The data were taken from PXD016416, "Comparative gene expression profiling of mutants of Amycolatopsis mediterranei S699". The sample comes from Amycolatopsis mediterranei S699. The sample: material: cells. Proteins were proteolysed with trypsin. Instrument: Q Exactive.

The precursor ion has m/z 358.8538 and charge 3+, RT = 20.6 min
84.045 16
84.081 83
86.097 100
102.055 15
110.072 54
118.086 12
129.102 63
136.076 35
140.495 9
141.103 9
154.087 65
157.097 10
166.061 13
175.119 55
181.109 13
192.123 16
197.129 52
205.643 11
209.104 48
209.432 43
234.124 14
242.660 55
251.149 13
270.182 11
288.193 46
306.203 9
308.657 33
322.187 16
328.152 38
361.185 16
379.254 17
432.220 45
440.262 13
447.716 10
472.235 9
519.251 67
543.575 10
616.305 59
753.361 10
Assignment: LHAHPSAADR, 99%
Calculated mass: 1073.5366 Da | Matched intensity: 39% | Bonds covered: 7 of 9 | Source protein: ATPase (RAM_20990, A0A9R0NXW7) | Protein positions: 943-952 | Taxon: Amycolatopsis mediterranei
Peak assignments:
ion	m/z
imm. L/I	86.10
imm. H	110.07
y1	175.12
b2	251.15
y6 2+	308.66
b3	322.19
y3	361.19
y4	432.22
y5	519.25
y6	616.31
y7	753.36